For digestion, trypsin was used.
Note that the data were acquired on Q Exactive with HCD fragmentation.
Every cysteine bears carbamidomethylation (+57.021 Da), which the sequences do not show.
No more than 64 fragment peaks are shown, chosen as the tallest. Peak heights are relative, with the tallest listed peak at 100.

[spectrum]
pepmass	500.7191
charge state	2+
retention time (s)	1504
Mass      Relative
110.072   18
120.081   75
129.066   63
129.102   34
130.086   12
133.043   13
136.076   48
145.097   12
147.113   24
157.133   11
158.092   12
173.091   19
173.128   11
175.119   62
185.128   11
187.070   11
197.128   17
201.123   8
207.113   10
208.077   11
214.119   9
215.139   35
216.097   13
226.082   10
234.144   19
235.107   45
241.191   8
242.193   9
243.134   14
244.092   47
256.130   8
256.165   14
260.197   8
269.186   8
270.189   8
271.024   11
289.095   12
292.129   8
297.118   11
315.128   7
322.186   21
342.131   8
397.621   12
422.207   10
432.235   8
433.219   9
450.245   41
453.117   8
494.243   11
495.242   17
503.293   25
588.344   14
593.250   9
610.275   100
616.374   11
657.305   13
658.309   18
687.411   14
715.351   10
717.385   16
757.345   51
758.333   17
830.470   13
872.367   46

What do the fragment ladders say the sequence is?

Precursor (2+) at m/z 500.7191: neutral mass 999.424 Da.

Reading the y ions from the C-terminus, with water plus a proton (19.018) as the start:
y1 175.119: +156.101 = R
y2 322.186: +147.067 = F
y3 450.245: +128.059 = Q
y4 610.275: +160.030 = C(+57.02)
y5 757.345: +147.070 = F
y6 872.367: +115.022 = D
Delta (MH+ - last y): 128.06 = possibly Q, or A + G (order not shown)

With a proton (1.007) as the starting point, the b ladder from the N-terminus reads:
b 129.066: +128.059 = possibly Q, or A + G (order not shown)
b 244.092: +115.026 = D

Combined: <128.059>DFCQFR. These steps give only the mass of each gap.

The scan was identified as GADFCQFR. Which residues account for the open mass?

128.059: GA, 128.059 by calculation
Total: 999.423 Da calculated, 999.424 Da from the precursor.

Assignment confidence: 99%
Explained peaks: 175.119 y1+, 322.186 y2+, 450.245 y3+, 610.275 y4+, 757.345 y5+, 872.367 y6+, 129.066 b2+, 244.092 b3+, 158.092 y1-NH3+, 432.235 y3-H2O+, 433.219 y3-NH3+, 593.250 y4-NH3+, 226.082 b3-H2O+, 216.097 a3+, 187.070 int(AD), 289.095 int(CQ), 120.081 immonium F, 133.043 immonium C(cam)